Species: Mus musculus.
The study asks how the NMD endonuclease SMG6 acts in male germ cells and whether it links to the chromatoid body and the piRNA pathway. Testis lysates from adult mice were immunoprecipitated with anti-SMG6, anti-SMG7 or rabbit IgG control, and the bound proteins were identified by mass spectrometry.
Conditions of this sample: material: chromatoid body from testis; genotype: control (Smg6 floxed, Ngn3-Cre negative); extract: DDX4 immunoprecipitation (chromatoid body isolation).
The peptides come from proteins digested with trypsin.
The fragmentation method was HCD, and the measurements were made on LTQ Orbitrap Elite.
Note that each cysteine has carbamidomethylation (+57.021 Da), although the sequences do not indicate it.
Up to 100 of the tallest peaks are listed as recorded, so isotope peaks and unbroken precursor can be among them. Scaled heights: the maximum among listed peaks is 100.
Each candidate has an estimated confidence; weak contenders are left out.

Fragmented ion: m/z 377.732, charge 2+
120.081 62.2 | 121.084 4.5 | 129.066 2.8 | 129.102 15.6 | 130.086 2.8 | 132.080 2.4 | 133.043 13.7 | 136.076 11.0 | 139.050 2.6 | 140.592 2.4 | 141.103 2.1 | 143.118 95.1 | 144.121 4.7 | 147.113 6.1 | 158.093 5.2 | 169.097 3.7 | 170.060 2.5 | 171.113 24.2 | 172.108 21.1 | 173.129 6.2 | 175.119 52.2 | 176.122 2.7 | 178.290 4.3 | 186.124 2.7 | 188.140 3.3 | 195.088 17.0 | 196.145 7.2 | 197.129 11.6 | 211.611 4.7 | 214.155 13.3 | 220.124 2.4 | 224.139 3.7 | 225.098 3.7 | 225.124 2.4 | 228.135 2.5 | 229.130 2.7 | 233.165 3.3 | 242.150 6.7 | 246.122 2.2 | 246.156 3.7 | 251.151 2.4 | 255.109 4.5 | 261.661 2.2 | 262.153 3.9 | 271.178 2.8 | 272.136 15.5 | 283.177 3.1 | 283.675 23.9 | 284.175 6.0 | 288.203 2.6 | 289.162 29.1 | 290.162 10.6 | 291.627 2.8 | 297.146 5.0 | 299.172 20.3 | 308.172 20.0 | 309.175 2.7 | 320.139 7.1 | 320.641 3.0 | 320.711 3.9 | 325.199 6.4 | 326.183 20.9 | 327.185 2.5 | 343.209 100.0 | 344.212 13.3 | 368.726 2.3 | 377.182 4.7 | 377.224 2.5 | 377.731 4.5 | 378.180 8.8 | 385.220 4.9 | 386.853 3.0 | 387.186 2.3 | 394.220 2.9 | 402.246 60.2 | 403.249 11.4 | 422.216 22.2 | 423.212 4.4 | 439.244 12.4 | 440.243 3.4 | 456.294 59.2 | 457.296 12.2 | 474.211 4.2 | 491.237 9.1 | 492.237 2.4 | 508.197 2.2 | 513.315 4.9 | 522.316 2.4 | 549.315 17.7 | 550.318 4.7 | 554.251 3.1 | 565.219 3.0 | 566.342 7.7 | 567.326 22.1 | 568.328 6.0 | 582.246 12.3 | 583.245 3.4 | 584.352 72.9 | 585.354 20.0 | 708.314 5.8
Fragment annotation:
* 175.119 = y1 +R
* 246.156 = y2 +A
* 343.209 = y3 +P
* 456.294 = y4 +I
* 584.352 = y5 +Q
* 171.113 = b2 +GL
* 299.172 = b3 +Q
* 158.093 = y1-NH3
* 229.130 = y2-NH3
* 325.199 = y3-H2O
* 326.183 = y3-NH3
* 567.326 = y5-NH3
* 143.118 = a2
* 271.178 = a3
* 368.726 = precursor-H2O 2+
* 377.731 = precursor 2+
* 141.103 = internal-PA-CO
* 169.097 = internal-PA
* 214.155 = internal-LQ-CO
* 242.150 = internal-LQ
* 144.121 = a2 M+1
* 176.122 = y1 M+1
* 327.185 = y3-NH3 M+1
* 344.212 = y3 M+1
* 457.296 = y4 M+1
* 568.328 = y5-NH3 M+1
* 585.354 = y5 M+1
Top hit: GLQIPAR
Est. probability: 0.99
Modified residues: none; Elemental formula: C33H59N11O9; Calculated monoisotopic mass: 753.4497 Da; Share of listed intensity explained: 49%; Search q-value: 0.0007